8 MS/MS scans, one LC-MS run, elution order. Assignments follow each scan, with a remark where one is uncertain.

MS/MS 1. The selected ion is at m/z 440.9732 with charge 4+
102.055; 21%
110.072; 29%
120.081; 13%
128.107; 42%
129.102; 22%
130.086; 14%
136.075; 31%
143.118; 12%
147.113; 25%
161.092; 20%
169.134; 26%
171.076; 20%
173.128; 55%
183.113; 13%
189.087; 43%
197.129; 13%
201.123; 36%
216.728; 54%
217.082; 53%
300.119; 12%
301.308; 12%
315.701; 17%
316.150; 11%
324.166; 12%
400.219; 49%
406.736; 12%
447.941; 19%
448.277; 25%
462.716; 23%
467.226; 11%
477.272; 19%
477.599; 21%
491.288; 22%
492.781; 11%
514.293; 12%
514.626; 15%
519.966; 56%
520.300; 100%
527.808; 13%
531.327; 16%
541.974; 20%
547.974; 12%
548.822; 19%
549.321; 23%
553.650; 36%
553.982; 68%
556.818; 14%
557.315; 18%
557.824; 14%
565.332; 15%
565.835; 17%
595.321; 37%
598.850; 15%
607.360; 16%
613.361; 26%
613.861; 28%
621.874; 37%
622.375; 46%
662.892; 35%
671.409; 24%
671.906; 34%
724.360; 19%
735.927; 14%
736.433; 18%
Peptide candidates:
#1 PVANHQYNIEYERK	0.85
Interpreted peaks:
m/z 102.055: immonium E
m/z 110.072: immonium H
m/z 129.102: y1-H2O
m/z 130.086: y1-NH3
m/z 136.075: immonium Y
m/z 147.113: y1
m/z 169.134: a2
m/z 197.129: b2
m/z 324.166: b6++
m/z 462.716: b8++
m/z 595.321: y4
m/z 724.360: y5

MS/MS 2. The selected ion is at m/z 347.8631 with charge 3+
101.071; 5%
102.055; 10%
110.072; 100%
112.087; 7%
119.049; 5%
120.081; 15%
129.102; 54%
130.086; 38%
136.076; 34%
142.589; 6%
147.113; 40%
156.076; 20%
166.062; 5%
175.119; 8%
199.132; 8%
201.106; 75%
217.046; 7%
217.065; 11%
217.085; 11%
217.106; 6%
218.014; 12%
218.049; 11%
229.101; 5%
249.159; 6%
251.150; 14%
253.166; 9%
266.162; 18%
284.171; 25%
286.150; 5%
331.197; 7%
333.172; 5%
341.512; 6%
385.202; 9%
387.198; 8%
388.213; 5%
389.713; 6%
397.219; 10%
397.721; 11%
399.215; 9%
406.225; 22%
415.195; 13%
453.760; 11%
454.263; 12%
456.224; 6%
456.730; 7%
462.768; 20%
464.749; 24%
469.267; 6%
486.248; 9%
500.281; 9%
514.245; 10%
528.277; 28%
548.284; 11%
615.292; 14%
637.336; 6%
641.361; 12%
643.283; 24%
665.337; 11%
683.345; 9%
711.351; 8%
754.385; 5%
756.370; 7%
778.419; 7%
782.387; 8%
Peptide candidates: not identified

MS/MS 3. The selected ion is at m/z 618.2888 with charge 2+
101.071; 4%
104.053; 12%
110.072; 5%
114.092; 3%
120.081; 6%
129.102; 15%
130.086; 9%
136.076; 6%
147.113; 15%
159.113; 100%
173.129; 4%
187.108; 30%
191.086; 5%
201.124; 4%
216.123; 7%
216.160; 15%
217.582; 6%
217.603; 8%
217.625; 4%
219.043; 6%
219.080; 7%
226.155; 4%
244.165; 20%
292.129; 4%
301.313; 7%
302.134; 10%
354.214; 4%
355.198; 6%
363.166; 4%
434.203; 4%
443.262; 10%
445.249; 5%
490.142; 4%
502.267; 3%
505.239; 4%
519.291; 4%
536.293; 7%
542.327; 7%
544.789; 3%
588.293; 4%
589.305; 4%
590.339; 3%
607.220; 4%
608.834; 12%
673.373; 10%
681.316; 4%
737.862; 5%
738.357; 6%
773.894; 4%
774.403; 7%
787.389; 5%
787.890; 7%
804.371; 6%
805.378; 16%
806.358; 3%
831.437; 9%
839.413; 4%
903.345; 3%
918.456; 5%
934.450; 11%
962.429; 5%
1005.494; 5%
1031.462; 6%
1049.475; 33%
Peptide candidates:
#1 SVN(+0.98)CGTMVAQPK	0.99
Interpreted peaks:
m/z 101.071: immonium Q
m/z 104.053: immonium M
m/z 129.102: y1-H2O
m/z 130.086: y1-NH3
m/z 147.113: y1
m/z 159.113: a2
m/z 187.108: b2
m/z 219.043: int N(+0.98)C
m/z 226.155: y2-H2O
m/z 244.165: y2
m/z 302.134: b3
m/z 354.214: y3-H2O
m/z 355.198: y3-NH3
m/z 443.262: y4
m/z 542.327: y5
m/z 673.373: y6
m/z 831.437: y8
m/z 934.450: y9
m/z 1031.462: y10-H2O
m/z 1049.475: y10

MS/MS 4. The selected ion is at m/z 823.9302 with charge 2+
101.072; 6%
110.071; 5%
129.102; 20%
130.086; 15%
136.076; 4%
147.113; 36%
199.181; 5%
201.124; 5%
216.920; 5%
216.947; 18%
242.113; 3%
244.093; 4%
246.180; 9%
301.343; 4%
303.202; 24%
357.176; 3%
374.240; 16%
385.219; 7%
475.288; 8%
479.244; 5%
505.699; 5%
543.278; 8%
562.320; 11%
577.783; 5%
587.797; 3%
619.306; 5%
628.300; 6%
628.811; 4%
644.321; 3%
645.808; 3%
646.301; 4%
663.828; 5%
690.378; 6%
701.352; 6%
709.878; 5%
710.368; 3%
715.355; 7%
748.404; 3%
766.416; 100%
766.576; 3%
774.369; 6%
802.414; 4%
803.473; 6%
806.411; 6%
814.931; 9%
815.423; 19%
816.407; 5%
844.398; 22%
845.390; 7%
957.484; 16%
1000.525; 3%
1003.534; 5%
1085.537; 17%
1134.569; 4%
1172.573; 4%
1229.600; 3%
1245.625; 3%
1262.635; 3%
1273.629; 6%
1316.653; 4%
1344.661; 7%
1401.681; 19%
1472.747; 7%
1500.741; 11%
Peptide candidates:
#1 DIRQMAEIQSTAGVK	0.99
Interpreted peaks:
m/z 101.072: immonium Q
m/z 129.102: y1-H2O
m/z 130.086: y1-NH3
m/z 147.113: y1
m/z 201.124: a2
m/z 246.180: y2
m/z 303.202: y3
m/z 374.240: y4
m/z 385.219: b3
m/z 475.288: y5
m/z 479.244: b8++
m/z 543.278: b9++
m/z 562.320: y6
m/z 577.783: b10-H2O++
m/z 628.300: b11-H2O++
m/z 644.321: b5
m/z 663.828: b12-H2O++
m/z 690.378: y7
m/z 701.352: b13++
m/z 709.878: y13++
m/z 715.355: b6
m/z 766.416: y14++
m/z 814.931: parent-H2O++
m/z 815.423: parent-NH3++
m/z 816.407: a7
m/z 844.398: b7
m/z 957.484: b8
m/z 1003.534: y10
m/z 1085.537: b9
m/z 1134.569: y11
m/z 1172.573: b10
m/z 1245.625: y12-NH3
m/z 1262.635: y12
m/z 1273.629: b11
m/z 1344.661: b12
m/z 1401.681: b13
m/z 1472.747: a14
m/z 1500.741: b14

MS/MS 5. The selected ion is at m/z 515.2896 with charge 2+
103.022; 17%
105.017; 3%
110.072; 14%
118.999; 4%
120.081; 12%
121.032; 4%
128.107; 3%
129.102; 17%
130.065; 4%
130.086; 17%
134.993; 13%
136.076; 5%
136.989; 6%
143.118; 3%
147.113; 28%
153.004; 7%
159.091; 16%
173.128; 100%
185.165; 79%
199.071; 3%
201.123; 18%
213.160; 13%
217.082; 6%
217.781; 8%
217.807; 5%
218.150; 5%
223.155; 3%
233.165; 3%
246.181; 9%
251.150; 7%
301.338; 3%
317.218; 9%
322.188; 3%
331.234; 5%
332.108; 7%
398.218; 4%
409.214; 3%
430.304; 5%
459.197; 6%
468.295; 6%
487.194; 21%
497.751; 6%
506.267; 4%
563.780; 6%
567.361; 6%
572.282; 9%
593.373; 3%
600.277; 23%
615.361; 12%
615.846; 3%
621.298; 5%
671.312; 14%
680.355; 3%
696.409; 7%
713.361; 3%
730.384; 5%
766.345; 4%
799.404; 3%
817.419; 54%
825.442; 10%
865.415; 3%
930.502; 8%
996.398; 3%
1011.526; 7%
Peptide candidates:
#1 VISDFHLAK	0.99
Interpreted peaks:
m/z 110.072: immonium H
m/z 120.081: immonium F
m/z 129.102: y1-H2O
m/z 130.086: y1-NH3
m/z 147.113: y1
m/z 185.165: a2
m/z 201.123: y2-NH3
m/z 213.160: b2
m/z 218.150: y2
m/z 223.155: int HL-CO
m/z 251.150: int HL
m/z 322.188: int HLA
m/z 331.234: y3
m/z 398.218: int FHL
m/z 409.214: y7++
m/z 468.295: y4
m/z 487.194: int SDFH
m/z 615.361: y5
m/z 713.361: y6-NH3
m/z 730.384: y6
m/z 799.404: y7-H2O
m/z 817.419: y7
m/z 930.502: y8

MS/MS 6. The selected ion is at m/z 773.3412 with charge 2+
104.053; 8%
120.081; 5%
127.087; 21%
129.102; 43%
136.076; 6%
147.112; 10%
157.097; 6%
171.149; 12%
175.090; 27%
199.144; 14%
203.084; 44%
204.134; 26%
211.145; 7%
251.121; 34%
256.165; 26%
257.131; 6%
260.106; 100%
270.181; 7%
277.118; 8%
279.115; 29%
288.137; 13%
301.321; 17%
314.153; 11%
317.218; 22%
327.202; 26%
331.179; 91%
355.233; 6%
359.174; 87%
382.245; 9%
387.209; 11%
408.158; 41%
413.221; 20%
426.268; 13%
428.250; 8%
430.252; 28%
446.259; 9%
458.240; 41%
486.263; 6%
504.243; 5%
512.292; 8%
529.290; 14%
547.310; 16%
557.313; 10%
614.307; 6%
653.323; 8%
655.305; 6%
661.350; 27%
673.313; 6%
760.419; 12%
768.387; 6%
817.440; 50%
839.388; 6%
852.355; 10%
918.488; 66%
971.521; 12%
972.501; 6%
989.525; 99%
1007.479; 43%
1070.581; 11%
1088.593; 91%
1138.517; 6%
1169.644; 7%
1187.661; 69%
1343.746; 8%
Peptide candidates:
#1 MFEMPAGESSFANK	0.85
Interpreted peaks:
m/z 104.053: immonium M
m/z 120.081: immonium F
m/z 129.102: y1-H2O
m/z 147.112: y1
m/z 251.121: a2
m/z 279.115: b2
m/z 408.158: b3
m/z 504.243: y10++
m/z 653.323: y6
m/z 839.388: y8
m/z 1007.479: y10
m/z 1138.517: y11

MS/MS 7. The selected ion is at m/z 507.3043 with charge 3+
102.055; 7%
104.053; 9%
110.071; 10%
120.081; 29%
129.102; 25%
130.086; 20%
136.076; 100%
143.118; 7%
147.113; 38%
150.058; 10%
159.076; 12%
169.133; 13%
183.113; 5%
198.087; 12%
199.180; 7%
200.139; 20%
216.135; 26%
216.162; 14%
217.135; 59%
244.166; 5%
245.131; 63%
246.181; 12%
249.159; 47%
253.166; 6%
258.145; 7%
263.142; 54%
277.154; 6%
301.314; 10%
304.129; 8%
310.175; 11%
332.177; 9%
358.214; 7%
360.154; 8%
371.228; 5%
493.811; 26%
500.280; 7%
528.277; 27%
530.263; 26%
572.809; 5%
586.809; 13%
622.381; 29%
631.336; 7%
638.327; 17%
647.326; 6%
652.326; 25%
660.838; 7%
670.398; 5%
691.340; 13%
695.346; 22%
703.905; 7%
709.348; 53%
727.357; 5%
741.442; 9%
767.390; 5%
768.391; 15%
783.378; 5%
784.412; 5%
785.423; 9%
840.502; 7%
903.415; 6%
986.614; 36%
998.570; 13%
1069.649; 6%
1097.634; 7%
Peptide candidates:
#1 LYSAVPGRLFVAVK	0.90
Interpreted peaks:
m/z 120.081: immonium F
m/z 129.102: y1-H2O
m/z 130.086: y1-NH3
m/z 136.076: immonium Y
m/z 147.113: y1
m/z 246.181: y2
m/z 249.159: a2
m/z 258.145: int SAV
m/z 277.154: b2
m/z 493.811: y9++
m/z 622.381: y12++
m/z 703.905: y13++
m/z 986.614: y9

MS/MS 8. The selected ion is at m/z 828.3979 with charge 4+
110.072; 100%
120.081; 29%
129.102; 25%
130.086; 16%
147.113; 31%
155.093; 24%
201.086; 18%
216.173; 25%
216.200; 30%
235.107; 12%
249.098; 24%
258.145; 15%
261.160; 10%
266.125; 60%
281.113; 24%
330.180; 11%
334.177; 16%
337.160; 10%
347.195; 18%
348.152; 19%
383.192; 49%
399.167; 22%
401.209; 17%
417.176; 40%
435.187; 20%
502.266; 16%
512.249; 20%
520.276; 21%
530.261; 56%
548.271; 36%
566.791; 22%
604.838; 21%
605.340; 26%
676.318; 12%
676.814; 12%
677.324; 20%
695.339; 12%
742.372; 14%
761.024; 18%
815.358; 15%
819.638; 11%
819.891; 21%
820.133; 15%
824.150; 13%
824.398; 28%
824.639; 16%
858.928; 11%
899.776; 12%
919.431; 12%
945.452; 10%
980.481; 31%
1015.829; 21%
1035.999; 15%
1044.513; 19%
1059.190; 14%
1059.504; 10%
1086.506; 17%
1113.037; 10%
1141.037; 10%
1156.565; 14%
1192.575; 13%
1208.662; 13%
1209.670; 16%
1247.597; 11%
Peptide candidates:
#1 HQAFMAELASHQGWLENIDAEGRQLMAEK	0.90
Interpreted peaks:
m/z 110.072: immonium H
m/z 120.081: immonium F
m/z 129.102: y1-H2O
m/z 130.086: y1-NH3
m/z 147.113: y1
m/z 201.086: int AE
m/z 249.098: b2-NH3
m/z 258.145: y2-H2O
m/z 266.125: b2
m/z 337.160: b3
m/z 347.195: y3
m/z 399.167: b7-H2O++
m/z 566.791: y10++
m/z 676.318: b12++
m/z 676.814: b12++ 13C
m/z 742.372: y19+++
m/z 815.358: b7
m/z 824.150: parent-NH3++++
m/z 824.398: parent-NH3++++ 13C
m/z 858.928: y15++
m/z 980.481: y17++
m/z 1015.829: y27+++
m/z 1035.999: y18-NH3++
m/z 1044.513: y18++
m/z 1086.506: b10
m/z 1113.037: y19++
m/z 1156.565: y20++
m/z 1247.597: y11

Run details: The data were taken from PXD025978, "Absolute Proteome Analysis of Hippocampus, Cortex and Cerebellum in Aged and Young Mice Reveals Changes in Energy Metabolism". The sample was taken from Mus musculus. Proteolysis was carried out with trypsin. Acquisition details: instrument Q Exactive HF, fragmentation HCD.